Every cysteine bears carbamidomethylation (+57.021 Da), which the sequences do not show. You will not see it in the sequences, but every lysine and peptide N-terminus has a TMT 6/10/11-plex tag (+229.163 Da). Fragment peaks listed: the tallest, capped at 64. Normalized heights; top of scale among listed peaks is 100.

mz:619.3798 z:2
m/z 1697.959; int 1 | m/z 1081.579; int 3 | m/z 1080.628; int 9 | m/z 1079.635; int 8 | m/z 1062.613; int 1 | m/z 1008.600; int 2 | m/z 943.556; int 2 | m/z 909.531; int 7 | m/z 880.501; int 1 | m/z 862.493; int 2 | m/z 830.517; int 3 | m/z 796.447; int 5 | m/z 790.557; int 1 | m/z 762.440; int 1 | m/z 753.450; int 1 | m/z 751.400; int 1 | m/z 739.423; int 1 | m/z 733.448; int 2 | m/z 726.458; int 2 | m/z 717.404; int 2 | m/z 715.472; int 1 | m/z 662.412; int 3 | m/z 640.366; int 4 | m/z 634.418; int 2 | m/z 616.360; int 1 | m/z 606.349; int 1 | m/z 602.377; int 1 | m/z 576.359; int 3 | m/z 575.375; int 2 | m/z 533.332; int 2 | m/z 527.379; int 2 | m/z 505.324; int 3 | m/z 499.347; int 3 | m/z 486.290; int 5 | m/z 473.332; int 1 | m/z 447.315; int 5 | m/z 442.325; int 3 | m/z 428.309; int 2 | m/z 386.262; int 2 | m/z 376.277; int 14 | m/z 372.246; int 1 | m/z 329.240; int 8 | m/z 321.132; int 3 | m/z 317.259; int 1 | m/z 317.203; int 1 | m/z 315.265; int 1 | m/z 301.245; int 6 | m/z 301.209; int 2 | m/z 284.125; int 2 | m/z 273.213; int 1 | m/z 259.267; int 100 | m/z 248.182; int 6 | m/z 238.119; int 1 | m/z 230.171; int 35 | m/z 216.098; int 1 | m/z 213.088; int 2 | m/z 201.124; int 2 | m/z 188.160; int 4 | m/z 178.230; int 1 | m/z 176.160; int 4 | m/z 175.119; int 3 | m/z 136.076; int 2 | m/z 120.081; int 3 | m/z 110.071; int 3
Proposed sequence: VLGYAEK
Reliability: 0.99
Precursor mass error: -2.7 ppm; Intensity explained: 32%; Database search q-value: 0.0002; Species: Bacillus subtilis; Observed mass: 1236.745 Da
Peaks accounted for:
136.076 → immonium Y
230.171 → whole tag
301.245 → a_1
329.240 → b_1
376.277 → y_1
442.325 → b_2
499.347 → b_3
505.324 → y_2
576.359 → y_3
634.418 → a_4
662.412 → b_4
733.448 → b_5
739.423 → y_4
796.447 → y_5
862.493 → b_6
909.531 → y_6

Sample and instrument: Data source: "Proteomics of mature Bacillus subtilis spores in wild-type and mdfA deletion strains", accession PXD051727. Sample species: Bacillus subtilis PY79. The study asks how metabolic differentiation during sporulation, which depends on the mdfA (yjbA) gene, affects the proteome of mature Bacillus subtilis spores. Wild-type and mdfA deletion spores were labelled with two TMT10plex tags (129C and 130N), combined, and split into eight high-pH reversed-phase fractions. Experimental condition: strain: PY79; material: mature spores; extract: high pH reversed-phase peptide fraction; fraction: 4. The enzyme used for digestion was trypsin. Data acquired on Orbitrap Fusion.